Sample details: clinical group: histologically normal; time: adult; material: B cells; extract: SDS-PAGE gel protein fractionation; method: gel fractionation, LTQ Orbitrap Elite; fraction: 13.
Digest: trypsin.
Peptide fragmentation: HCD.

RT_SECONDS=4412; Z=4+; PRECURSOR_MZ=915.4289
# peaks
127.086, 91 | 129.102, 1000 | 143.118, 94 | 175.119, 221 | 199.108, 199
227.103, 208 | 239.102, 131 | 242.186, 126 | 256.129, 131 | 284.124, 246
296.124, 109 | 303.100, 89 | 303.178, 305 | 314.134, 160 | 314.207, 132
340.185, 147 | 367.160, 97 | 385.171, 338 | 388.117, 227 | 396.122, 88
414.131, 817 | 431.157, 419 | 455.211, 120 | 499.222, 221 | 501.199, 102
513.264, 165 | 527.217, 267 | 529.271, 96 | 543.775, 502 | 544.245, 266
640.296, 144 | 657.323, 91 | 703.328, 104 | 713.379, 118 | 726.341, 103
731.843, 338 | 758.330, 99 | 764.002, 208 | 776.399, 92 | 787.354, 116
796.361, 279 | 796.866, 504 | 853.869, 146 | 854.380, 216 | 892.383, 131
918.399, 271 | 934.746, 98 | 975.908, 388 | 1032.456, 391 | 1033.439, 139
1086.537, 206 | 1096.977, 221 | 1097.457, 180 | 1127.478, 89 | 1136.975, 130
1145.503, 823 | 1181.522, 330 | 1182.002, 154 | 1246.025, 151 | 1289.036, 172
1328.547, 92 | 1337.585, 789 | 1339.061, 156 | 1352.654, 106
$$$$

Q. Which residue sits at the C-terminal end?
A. Arginine (R).

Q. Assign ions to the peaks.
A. 175.12 is y1, 303.18 is y2, 529.27 is y4, 1086.54 is y8, 543.78 is y8(2+), 703.33 is y11(2+), 731.84 is y12(2+), 796.36 is y13(2+), 853.87 is y14(2+), 918.40 is y15(2+), 975.91 is y16(2+), 1032.46 is y17(2+), 1096.98 is y18(2+), 1145.50 is y19(2+), 764.00 is y19(3+), 1289.04 is y22(2+), 1337.59 is y23(2+), 934.75 is y24(3+), 431.16 is b3, 544.25 is b4, 657.32 is b5, 787.35 is y13-18(2+), 1136.98 is y19-17(2+), 414.13 is b3-17, 527.22 is b4-17, 640.30 is b5-17, 726.34 is b6-18, 1352.65 is b12-17, 199.11 is int. PE-28, 227.10 is int. PE, 242.19 is int. LK, 296.12 is int. PSE-18, 314.13 is int. PSE, 314.21 is int. LLS, 340.19 is int. PEL, 385.17 is int. PSEA, 455.21 is int. PELD, 796.87 is y13(2+) 13C

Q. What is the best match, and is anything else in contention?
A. (+42.01)-QEMLLSLKPSEAPELDEDEGFGDWSQRPEQR
Probability: 0.99